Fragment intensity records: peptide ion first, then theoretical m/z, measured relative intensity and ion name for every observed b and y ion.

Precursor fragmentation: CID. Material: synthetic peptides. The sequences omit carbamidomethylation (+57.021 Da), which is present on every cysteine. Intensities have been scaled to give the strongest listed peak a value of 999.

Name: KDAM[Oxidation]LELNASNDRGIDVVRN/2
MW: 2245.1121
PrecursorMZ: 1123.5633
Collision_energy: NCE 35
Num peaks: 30
315.166 1 b3
388.230 9 y3
462.202 2 b4
487.299 332 y4
545.266 1 b10++
575.286 2 b5
579.305 1 y10++
602.287 22 b11++
602.326 22 y5
658.339 21 y12++
704.328 26 b6
715.361 11 y13++
715.410 11 y6
766.362 2 b14++
771.903 103 y14++
772.431 103 y7
817.412 13 b7
836.424 16 y15++
880.418 13 b16++
892.966 32 y16++
928.532 256 y8
931.455 12 b8
966.484 16 y17++
979.486 14 b18++
1002.002 999 y18++
1002.492 999 b9
1043.559 42 y9
1057.537 268 b19++
1059.516 219 y19++
1089.525 27 b10

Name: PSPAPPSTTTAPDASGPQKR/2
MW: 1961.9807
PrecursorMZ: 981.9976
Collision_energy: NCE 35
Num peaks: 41
282.145 2 b3
303.214 1 y2
353.182 16 b4
431.272 1 y3
450.235 9 b5
513.770 2 y10++
528.325 7 y4
547.287 1 b6
564.294 1 y11++
585.347 22 y5
614.818 1 y12++
634.320 6 b7
665.341 1 y13++
672.379 18 y6
708.857 9 y14++
735.367 11 b8
743.416 169 y7
757.384 12 y15++
805.910 999 y16++
836.415 7 b9
841.429 18 y17++
858.443 7 y8
933.471 56 y19++
937.463 12 b10
955.496 142 y9
1008.500 25 b11
1026.533 39 y10
1105.552 2 b12
1127.580 33 y11
1220.579 92 b13
1228.628 48 y12
1291.616 4 b14
1329.676 24 y13
1378.649 4 b15
1416.708 13 y14
1513.760 48 y15
1610.813 130 y16
1660.781 1 b18
1681.850 8 y17
1778.903 3 y18
1788.876 20 b19

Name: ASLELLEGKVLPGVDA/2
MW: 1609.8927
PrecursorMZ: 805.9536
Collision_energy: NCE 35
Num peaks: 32
272.160 29 b3
304.150 21 y3
361.172 91 y4
401.203 15 b4
428.250 11 y9++
458.225 42 y5
471.269 11 b9++
514.287 24 b5
549.314 7 y11++
571.309 22 y6
577.345 37 b11++
625.871 65 b12++
627.371 42 b6
654.382 184 b13++
670.377 45 y7
703.916 980 b14++
761.430 999 b15++
770.435 293 y15++
798.472 27 y8
813.435 20 b8
855.493 49 y9
941.530 58 b9
984.536 55 y10
1040.599 74 b10
1097.620 24 y11
1153.683 69 b11
1210.704 19 y12
1250.735 496 b12
1307.757 120 b13
1339.747 5 y13
1406.825 83 b14
1452.831 2 y14